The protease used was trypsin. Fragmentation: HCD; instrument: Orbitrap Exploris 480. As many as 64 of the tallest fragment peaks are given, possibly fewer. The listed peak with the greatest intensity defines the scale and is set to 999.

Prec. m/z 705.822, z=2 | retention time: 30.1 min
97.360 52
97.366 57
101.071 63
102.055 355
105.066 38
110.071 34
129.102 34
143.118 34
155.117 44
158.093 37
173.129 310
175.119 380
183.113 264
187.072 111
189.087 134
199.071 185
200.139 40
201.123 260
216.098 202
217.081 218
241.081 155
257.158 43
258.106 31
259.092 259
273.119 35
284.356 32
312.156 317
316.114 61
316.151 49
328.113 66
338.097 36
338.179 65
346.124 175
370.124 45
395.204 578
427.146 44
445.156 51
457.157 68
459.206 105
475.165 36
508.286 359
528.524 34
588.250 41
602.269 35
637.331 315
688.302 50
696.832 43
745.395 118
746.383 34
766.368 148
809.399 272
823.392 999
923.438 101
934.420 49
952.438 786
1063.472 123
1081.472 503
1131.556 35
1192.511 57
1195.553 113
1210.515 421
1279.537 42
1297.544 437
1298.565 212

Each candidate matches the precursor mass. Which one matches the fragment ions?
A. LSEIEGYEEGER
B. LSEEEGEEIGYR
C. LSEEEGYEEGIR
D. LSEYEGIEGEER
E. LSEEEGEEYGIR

LSEEEGEEIGYR, option B. The b and y ion matches total 5 for A, 14 for B, 10 for C, 5 for D and 12 for E.

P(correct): 99%
Annotation: immonium E = 102.06, y1-NH3 = 158.09, a2 = 173.13, y1 = 175.12, b2-H2O = 183.11, int. EG = 187.07, int. SE-CO = 189.09, int. SE-H2O = 199.07, b2 = 201.12, int. SE = 217.08, int. EE-H2O = 241.08, int. EE = 259.09, b3-H2O = 312.16, int. EEG = 316.11, int. SEE-H2O = 328.11, y2 = 338.18, int. SEE = 346.12, y3 = 395.20, int. EEEG = 445.16, b4 = 459.21, int. SEEE = 475.17, y4 = 508.29, b5 = 588.25, y5 = 637.33, y6 = 766.37, y7 = 823.39, y8-H2O = 934.42, y8 = 952.44, y9-H2O = 1063.47, y9 = 1081.47, y10-H2O = 1192.51, y10 = 1210.52, y11-H2O = 1279.54, y11 = 1297.54